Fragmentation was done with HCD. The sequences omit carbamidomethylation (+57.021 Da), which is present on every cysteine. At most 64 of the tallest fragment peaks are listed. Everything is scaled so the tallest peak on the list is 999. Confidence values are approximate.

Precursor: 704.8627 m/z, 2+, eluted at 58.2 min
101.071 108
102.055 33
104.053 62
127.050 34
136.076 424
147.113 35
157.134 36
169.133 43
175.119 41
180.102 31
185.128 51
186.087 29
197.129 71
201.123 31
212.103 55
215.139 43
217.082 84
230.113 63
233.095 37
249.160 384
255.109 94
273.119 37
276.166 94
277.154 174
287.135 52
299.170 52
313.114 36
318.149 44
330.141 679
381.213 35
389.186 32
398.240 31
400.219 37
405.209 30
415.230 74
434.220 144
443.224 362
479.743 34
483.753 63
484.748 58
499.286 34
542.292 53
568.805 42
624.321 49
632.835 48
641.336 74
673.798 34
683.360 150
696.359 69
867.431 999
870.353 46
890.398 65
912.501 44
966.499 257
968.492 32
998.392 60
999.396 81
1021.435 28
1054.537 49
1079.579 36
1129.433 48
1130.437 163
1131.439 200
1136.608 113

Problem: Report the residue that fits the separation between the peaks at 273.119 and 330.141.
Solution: A gap of 57.022 fits glycine (G), residue mass 57.021.

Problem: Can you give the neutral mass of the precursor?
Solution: By the relation M = (m/z − 1.00728) × 2, M is 1407.711 Da.

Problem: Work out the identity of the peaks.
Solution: 867.431 is y7, 330.141 is b3, 443.224 is b4, 966.499 is y8, 434.220 is y7 2+, 1136.608 is y10, 101.071 is imm(Q), 255.109 is b2-H2O, 276.166 is y2, 641.336 is y5, 415.230 is a4, 197.129 is VP internal, 483.753 is y8 2+, 542.292 is b5, 299.170 is QGL internal, 632.835 is y11 2+, 169.133 is VP-CO internal, 568.805 is y10 2+, 175.119 is y1, 273.119 is b2, 313.114 is b3-NH3, 1079.579 is y9, 102.055 is imm(E), 398.240 is QGLV internal, 405.209 is y3, 186.087 is QG internal

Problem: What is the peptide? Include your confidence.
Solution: [Carbamyl]-TQGLVPEHVETR 0.99

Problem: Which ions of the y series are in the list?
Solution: y1, y2, y3, y5, y7, y8, y9, y10 and y11.

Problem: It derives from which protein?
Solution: Fer-1-like protein 5 (FER1L5, A0AVI2), residues 1667 to 1678; the same sequence is also encoded elsewhere (other genes: 1).